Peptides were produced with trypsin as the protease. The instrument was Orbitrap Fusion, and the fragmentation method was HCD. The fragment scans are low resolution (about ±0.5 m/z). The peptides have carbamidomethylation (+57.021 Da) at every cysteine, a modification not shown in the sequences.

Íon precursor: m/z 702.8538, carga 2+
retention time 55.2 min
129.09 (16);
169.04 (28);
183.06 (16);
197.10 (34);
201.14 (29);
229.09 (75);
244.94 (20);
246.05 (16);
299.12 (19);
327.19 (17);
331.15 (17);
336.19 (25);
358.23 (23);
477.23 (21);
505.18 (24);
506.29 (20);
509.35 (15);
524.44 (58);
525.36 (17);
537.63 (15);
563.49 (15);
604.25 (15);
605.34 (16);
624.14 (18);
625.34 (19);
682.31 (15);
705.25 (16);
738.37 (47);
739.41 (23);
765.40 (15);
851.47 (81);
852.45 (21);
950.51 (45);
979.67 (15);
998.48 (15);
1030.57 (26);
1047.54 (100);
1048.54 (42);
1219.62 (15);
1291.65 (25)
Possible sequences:
1. IDEPVLNFSGGEK (confidence 90%)
2. LDEPVLNFSGGEK (confidence 5%)
Leucine and isoleucine cannot be told apart here.
PTMs: none; Calculated mass: 1403.6933 Da; Explained intensity: 59%; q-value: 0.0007; Observed mass: 1403.693 Da; Stretches of unproven order: N7-F8, S9-K13
Annotation for the leading candidate:
129.09: y1-H2O
201.14: a2
229.09: b2
358.23: b3
477.23: y5
524.44: y10++
738.37: y7
739.41: y7 isotope
851.47: y8
852.45: y8 isotope
950.51: y9
998.48: b9-NH3
1030.57: y10-NH3
1047.54: y10
1048.54: y10 isotope
1291.65: y12